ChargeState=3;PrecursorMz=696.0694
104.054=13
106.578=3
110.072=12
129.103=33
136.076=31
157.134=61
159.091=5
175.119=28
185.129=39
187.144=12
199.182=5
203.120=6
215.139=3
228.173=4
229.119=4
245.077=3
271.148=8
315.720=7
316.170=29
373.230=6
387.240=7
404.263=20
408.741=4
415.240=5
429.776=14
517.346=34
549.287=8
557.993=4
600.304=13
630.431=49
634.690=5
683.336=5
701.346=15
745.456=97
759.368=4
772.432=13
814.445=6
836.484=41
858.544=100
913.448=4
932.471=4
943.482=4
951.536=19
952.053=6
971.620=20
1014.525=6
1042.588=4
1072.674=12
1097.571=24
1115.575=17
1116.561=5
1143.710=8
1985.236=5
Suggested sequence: AIMVKGVDEATIIDILTKR - very strong, 99%
Formula: C92H164N24O28S | Monoisotopic mass: 2085.1868 Da | Precursor error: -0.2 ppm | Share of listed intensity explained: 80% | Backbone bonds with an ion: 14 of 18 | Species: Homo sapiens | Stretches of unproven order: A1-I2, G6-D8, T17-K18
Interpreted peaks: 104.054 -> imm. M, 157.134 -> a2, 175.119 -> y1, 185.129 -> b2, 187.144 -> int TI-CO, 215.139 -> int TI, 228.173 -> int VK, 229.119 -> int ID, 245.077 -> int DE, 315.720 -> y5++, 316.170 -> b3, 373.230 -> y6++, 387.240 -> y3-NH3, 404.263 -> y3, 415.240 -> b4, 429.776 -> y7++, 517.346 -> y4, 549.287 -> b11-H2O++, 630.431 -> y5, 745.456 -> y6, 772.432 -> y14++, 814.445 -> b8, 836.484 -> y15++, 858.544 -> y7, 943.482 -> b9, 951.536 -> y17++, 971.620 -> y8, 1014.525 -> b10, 1072.674 -> y9, 1097.571 -> b11-H2O, 1115.575 -> b11, 1143.710 -> y10

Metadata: Sampled organism(s): Homo sapiens. Sample details: material: peripheral blood mononuclear cells; treatment: inflammatory stimulation plus dexamethasone; extract: cytoplasmic proteins. Cleavage enzyme: trypsin. The fragments were produced by HCD.